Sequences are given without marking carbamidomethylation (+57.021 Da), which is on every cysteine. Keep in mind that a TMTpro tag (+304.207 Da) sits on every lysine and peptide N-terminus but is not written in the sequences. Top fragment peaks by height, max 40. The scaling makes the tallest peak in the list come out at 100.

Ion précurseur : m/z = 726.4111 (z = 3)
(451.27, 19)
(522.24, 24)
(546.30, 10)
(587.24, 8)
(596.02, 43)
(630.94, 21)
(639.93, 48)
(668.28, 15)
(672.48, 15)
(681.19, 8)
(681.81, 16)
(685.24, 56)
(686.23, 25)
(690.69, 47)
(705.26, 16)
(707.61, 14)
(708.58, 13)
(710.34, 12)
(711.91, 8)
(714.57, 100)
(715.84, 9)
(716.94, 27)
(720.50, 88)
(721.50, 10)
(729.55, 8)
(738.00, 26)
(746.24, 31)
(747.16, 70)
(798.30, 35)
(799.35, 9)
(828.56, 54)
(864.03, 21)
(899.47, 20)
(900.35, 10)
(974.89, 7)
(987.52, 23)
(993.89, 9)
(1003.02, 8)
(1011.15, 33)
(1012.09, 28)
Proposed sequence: PGSSIPGSPGHTIYAK
Estimated confidence: almost certain, 99%
Chemical formula: C86[13C]14H159N21[15N]4O28
Monoisotopic mass: 2176.2137 Da
Precursor error: -1.0 ppm
Bonds covered: 8 of 15
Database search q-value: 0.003
Protein: Actin-binding LIM protein 1 (ABLIM1, O14639)
Species: Homo sapiens
Neutral mass: 2176.211 Da
Residues whose order the peaks leave open: P1-S3, S4-I5, P6-S8, P9-H11
Interpreted peaks:
451.27	y1
522.24	y2
546.30	b3
596.02	y8^2
639.93	b11^2
668.28	y3-NH3 or y10^2
685.24	y3
686.23	y3 13C
690.69	b12^2
720.50	parent-H2O^3
738.00	b13-H2O^2
746.24	b5
747.16	b13^2
798.30	y4
799.35	y4 13C
828.56	b14^2
864.03	b15^2
899.47	y5
987.52	b8

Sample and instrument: Species sampled: Homo sapiens. Digestion: trypsin. Spectra from Orbitrap Fusion Lumos, fragmentation method CID. MS2 resolution: low (0.5 m/z tolerance).